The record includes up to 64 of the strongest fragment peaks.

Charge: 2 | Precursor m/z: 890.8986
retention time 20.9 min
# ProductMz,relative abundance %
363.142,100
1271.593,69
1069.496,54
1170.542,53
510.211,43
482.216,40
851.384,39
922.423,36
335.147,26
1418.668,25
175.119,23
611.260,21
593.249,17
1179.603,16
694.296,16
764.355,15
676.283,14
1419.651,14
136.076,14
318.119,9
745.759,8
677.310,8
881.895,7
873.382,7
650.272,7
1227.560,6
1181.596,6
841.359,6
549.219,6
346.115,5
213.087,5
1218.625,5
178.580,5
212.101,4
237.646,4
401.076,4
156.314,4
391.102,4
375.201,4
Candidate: (-17.03)-QNHFTTFASSSTNAER (prob. 0.99)
Mods: cyclisation to pyroglutamate on the N-terminus
Error: +0.8 ppm
Backbone bonds with an ion: 9 of 15
Interpreted peaks: 175.119 (y(1)), 375.201 (y(3)), 764.355 (y(7)), 851.384 (y(8)), 922.423 (y(9)), 1069.496 (y(10)), 1170.542 (y(11)), 1271.593 (y(12)), 1418.668 (y(13)), 363.142 (b(3)), 510.211 (b(4)), 611.260 (b(5)), 346.115 (b(3)-NH3), 593.249 (b(5)-H2O), 694.296 (b(6)-H2O), 841.359 (b(7)-H2O), 335.147 (a(3)), 482.216 (a(4)), 881.895 (p-H2O++)

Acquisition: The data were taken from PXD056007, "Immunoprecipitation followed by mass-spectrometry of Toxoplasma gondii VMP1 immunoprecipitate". The sample was obtained from Toxoplasma gondii RH. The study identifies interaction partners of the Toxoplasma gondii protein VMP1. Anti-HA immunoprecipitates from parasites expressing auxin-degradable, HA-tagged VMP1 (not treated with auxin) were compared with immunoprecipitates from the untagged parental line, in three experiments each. Recorded for this sample: strain: RH TIR1; material: tachyzoites grown in human foreskin fibroblasts; genotype: VMP1 auxin-inducible degron, HA-tagged; treatment: no auxin (IAA); time: 48 h post-infection; extract: anti-HA immunoprecipitate. Digestion: trypsin. Precursors were fragmented using HCD; instrument: Q Exactive HF.